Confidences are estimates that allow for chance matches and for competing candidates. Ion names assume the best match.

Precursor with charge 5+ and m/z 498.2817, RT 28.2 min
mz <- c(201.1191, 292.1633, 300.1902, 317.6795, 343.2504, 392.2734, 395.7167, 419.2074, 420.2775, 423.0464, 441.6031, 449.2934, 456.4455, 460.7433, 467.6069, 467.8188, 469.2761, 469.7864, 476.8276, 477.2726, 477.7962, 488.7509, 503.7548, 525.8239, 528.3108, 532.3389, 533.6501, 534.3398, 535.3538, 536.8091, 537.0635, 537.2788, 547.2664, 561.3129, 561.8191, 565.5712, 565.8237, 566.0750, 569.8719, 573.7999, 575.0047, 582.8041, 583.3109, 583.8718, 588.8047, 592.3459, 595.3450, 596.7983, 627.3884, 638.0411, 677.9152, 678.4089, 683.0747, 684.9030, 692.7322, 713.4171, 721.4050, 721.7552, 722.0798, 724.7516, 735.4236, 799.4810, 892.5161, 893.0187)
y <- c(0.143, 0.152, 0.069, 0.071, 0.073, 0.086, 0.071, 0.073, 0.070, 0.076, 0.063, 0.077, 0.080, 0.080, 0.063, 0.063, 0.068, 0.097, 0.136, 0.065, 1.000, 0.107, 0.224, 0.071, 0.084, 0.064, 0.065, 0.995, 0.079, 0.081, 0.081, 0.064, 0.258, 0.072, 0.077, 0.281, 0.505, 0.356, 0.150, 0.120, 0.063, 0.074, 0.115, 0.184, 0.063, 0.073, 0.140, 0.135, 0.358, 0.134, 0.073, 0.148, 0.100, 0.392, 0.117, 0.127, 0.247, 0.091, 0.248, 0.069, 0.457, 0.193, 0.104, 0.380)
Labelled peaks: int YK at 292.16; int SVI at 300.19; y(7) 2+ at 449.29; y(8)-NH3 2+ at 469.28; y(8) 2+ at 477.80; y(9)-NH3 2+ at 525.82; y(9) 2+ at 534.34; y(10) 2+ at 583.87; y(15) 3+ at 595.35; y(11) 2+ at 627.39; y(16) 3+ at 638.04; y(12) 2+ at 684.90; y(18) 3+ at 721.41; y(13) 2+ at 735.42; y(14) 2+ at 799.48; y(15) 2+ at 892.52
Candidate peptides:
* DIPSYKWKTDSVIGPIRLKRD [99%]
Modified residues: none | Share of listed intensity explained: 44% | Bonds covered: 11 of 20 | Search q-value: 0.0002 | Organism: Mus musculus | Stretches of unproven order: D1-P3, S4-Y5, P15-D21

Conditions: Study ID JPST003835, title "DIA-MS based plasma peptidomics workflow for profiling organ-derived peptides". Sampled organism(s): Mus musculus. Conditions of this sample: material: pancreas; extract: endogenous peptide extract. Protease digestion: not performed. Data acquired on timsTOF HT.